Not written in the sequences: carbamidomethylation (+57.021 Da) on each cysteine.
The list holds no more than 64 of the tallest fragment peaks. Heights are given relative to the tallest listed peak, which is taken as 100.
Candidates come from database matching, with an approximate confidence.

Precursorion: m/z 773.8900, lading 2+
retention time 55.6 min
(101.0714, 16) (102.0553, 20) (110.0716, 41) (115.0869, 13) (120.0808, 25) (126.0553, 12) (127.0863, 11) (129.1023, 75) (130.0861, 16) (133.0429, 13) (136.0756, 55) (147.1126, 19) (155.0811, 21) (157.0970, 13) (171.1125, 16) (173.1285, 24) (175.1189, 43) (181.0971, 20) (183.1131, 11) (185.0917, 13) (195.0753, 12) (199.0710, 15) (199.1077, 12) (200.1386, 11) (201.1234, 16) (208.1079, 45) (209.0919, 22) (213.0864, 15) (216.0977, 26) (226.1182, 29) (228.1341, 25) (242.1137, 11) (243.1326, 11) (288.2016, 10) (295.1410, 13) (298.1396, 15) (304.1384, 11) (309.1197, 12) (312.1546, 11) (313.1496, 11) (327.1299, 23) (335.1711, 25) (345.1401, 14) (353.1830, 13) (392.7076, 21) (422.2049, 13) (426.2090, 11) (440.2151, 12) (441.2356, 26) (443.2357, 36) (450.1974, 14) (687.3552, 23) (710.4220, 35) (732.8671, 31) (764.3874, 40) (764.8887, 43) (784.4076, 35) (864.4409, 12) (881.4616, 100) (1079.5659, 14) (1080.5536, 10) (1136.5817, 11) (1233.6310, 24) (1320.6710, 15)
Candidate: QPSPGPTPPPFPGNR as its M+1 isotope, probable
Mods: none | Elemental formula: C70H104N20O20 | Calculated mass: 1544.7736 Da | Matched intensity: 54% | Bonds covered: 9 of 14 | Taxon: Homo sapiens | Precursor neutral mass: 1545.765 Da (M+1 peak) | Order not fixed by the main ion series: Q1-P2, P6-T7, P10-F11, P12-N14
Peak identities: y(1) (175.1189), y(4) (443.2357), y(6) (687.3552), y(7) (784.4076), y(7)++ (392.7076), y(8) (881.4616), y(8)++ (441.2356), y(10) (1079.5659), y(11) (1136.5817), y(12) (1233.6310), y(13) (1320.6710), b(2) (226.1182), b(3) (313.1496), y(4)-NH3 (426.2090), y(8)-NH3 (864.4409), b(2)-H2O (208.1079), b(2)-NH3 (209.0919), b(3)-H2O (295.1410), b(5)-NH3 (450.1974), a(1) (101.0714), precursor-H2O++ (764.3874), int PG-CO (127.0863), int PG (155.0811), int PS-CO (157.0970), int PT-CO (171.1125), int PT-H2O (181.0971), int PS (185.0917), int PT (199.1077), int SPG (242.1137), int PGPT (353.1830), immonium F (120.0808), precursor-H2O++ isotope (764.8887)

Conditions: Source species: Homo sapiens. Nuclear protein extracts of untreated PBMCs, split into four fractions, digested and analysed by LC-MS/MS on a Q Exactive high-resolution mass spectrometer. Sample conditions: material: peripheral blood mononuclear cells; treatment: untreated control; extract: nuclear proteins; method: Q Exactive LC-MS/MS. Protein cleavage by trypsin. Fragmentation by HCD.